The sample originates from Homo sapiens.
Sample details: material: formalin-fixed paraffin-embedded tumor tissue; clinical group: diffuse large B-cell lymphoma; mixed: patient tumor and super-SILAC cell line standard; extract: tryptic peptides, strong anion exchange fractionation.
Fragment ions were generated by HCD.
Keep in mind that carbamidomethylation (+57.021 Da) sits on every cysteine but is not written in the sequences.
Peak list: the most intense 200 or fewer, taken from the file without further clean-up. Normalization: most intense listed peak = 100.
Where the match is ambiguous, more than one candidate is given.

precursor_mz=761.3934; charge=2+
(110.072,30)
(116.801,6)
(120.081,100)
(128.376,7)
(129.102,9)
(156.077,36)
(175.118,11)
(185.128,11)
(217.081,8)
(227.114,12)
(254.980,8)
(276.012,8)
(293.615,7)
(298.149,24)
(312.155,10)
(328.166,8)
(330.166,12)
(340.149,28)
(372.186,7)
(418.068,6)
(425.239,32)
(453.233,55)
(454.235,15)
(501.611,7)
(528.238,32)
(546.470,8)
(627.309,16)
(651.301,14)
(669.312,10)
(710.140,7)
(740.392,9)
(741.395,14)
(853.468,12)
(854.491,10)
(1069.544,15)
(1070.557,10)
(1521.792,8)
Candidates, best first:
#1 (pyro)-QEVISELLVTEAAH	very strong
Molecular formula: C67H108N16O24
Precursor mass error: +0.0 ppm
Backbone bonds with an ion: 9 of 13
Protein's organism: Homo sapiens
Ion assignments: 453.233 (b4) | 156.077 (y1) | 425.239 (a4) | 528.238 (y5) | 110.072 (H immonium) | 340.149 (b3) | 298.149 (y3) | 627.309 (y6) | 454.235 (b4 isotope) | 1069.544 (y10) | 651.301 (b6-H2O) | 227.114 (y2) | 853.468 (y8) | 330.166 (int(ISE)) | 312.155 (a3) | 1070.557 (y10 isotope) | 669.312 (b6) | 740.392 (y7) | 217.081 (int(SE))